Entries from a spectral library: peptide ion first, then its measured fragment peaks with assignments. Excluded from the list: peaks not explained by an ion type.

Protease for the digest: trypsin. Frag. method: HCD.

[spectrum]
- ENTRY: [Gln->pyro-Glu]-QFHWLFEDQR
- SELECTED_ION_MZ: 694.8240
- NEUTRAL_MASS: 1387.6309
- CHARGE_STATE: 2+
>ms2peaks
110.072 999 H immonium
112.087 26 R-NH3 immonium
120.081 265 F immonium
158.093 29 y(1)-NH3
159.092 73 W immonium
175.120 174 y(1)
231.113 41 a(2)
244.094 25 int DQ
261.159 23 int LF
272.175 40 int WL-CO
285.168 30 y(2)-H2O
286.151 86 y(2)-NH3
296.153 60 int HW-CO
300.170 27 int WL
303.179 979 y(2)
324.148 75 int HW
368.173 345 a(3)
396.168 973 b(3)
401.177 27 y(3)-NH3
418.207 87 y(3)
547.247 94 y(4)
554.253 221 a(4)
565.776 68 y(8)++
582.248 360 b(4)
677.298 29 y(5)-NH3
807.403 578 y(6)
842.395 23 b(6)
976.464 34 y(7)-NH3
993.482 592 y(7)
1086.463 37 b(8)
Confidence: 0.99

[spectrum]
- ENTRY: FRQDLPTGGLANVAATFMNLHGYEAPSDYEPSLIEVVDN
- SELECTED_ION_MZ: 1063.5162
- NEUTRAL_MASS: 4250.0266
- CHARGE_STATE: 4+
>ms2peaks
110.072 160 H immonium
120.081 502 F immonium
133.061 792 y(1)
136.076 618 Y immonium
157.098 170 int PS-CO
167.082 329 int PS-H2O
185.093 306 int PS
201.124 195 int SL
215.103 270 int VD
229.119 230 int DL
230.078 223 y(2)-H2O
231.062 405 y(2)-NH3
243.135 272 int IE
248.089 999 y(2)
280.167 337 int PSL-H2O
298.177 391 int PSL
300.119 316 int PSD
342.205 145 int IEV
347.157 420 y(3)
411.262 267 int PSLI
446.228 131 y(4)
486.749 222 b(9)++
540.306 656 int PSLIE
543.294 251 b(10)++
547.265 344 b(4)
575.269 137 y(5)
578.812 290 b(11)++
592.226 474 int PSDYE
635.839 562 b(12)++
639.376 372 int PSLIEV
660.350 639 b(5)
685.367 794 b(13)++
720.883 154 b(14)++
858.451 133 b(7)
972.496 534 b(9)
985.525 332 y(9)
1085.573 267 b(10)
1156.610 359 b(11)
1238.109 141 b(23)++
1270.669 330 b(12)
1302.651 409 b(24)++
1329.657 210 b(25)-NH3++
1338.163 664 b(25)++
1369.736 130 b(13)
1487.713 262 b(28)++
1633.758 404 b(30)++
Confidence: 0.99